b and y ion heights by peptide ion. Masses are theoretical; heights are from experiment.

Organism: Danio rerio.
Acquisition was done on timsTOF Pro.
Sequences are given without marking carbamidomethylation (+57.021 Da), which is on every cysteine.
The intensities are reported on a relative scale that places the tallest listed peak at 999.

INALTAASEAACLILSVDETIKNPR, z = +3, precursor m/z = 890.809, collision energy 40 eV
{299.171, 239} [b3]
{386.215, 310} [y3]
{412.255, 80} [b4]
{429.246, 999} [y7²⁺]
{486.759, 362} [y8²⁺]
{513.303, 442} [b5]
{514.310, 336} [y4]
{579.809, 380} [y10²⁺]
{584.340, 407} [b6]
{627.394, 486} [y5]
{636.351, 822} [y11²⁺]
{655.377, 186} [b7]
{692.893, 88} [y12²⁺]
{728.441, 398} [y6]
{742.409, 300} [b8]
{749.435, 203} [y13²⁺]
{829.451, 619} [y14²⁺]
{857.484, 239} [y7]
{864.969, 575} [y15²⁺]
{900.488, 504} [y16²⁺]
{942.489, 80} [b10]
{965.009, 212} [y17²⁺]
{972.511, 265} [y8]
{1008.525, 760} [y18²⁺]
{1013.526, 318} [b11]
{1044.044, 380} [y19²⁺]
{1071.579, 292} [y9]
{1079.562, 97} [y20²⁺]
{1130.086, 389} [y21²⁺]
{1158.611, 760} [y10]
{1186.628, 159} [y22²⁺]
{1222.147, 195} [y23²⁺]
{1271.695, 80} [y11]
{1384.779, 97} [y12]

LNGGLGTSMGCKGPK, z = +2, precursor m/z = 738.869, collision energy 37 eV
{228.134, 274} [b2]
{244.166, 221} [y2]
{285.156, 787} [b3]
{301.187, 530} [y3]
{342.177, 999} [b4]
{429.282, 469} [y4]
{455.261, 106} [b5]
{512.283, 256} [b6]
{589.313, 256} [y5]
{613.330, 195} [b7]
{646.334, 469} [y6]
{700.362, 433} [b8]
{777.375, 354} [y7]
{864.407, 336} [y8]
{888.424, 292} [b10]
{965.454, 460} [y9]
{1022.476, 407} [y10]
{1135.560, 97} [y11]
{1192.581, 88} [y12]
{1249.603, 80} [y13]

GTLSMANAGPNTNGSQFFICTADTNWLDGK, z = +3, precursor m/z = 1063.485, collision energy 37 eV
{204.134, 188} [y2]
{319.161, 999} [y3]
{359.193, 753} [b4]
{432.245, 709} [y4]
{490.233, 782} [b5]
{561.270, 130} [b6]
{618.325, 275} [y5]
{640.782, 145} [y11²⁺]
{675.313, 348} [b7]
{697.324, 174} [y12²⁺]
{732.367, 130} [y6]
{746.350, 290} [b8]
{770.859, 304} [y13²⁺]
{803.372, 174} [b9]
{833.415, 434} [y7]
{844.393, 680} [y14²⁺]
{900.424, 637} [b10]
{908.422, 637} [y15²⁺]
{948.442, 622} [y8]
{980.449, 956} [y17²⁺]
{1014.467, 232} [b11]
{1019.479, 159} [y9]
{1037.470, 608} [y18²⁺]
{1087.994, 145} [y19²⁺]
{1115.515, 130} [b12]
{1120.527, 724} [y10]
{1193.542, 391} [y21²⁺]
{1222.053, 405} [y22²⁺]
{1257.571, 709} [y23²⁺]
{1280.558, 130} [y11]
{1286.579, 304} [b14]
{1314.593, 767} [y24²⁺]
{1415.632, 405} [y26²⁺]
{1540.710, 174} [y13]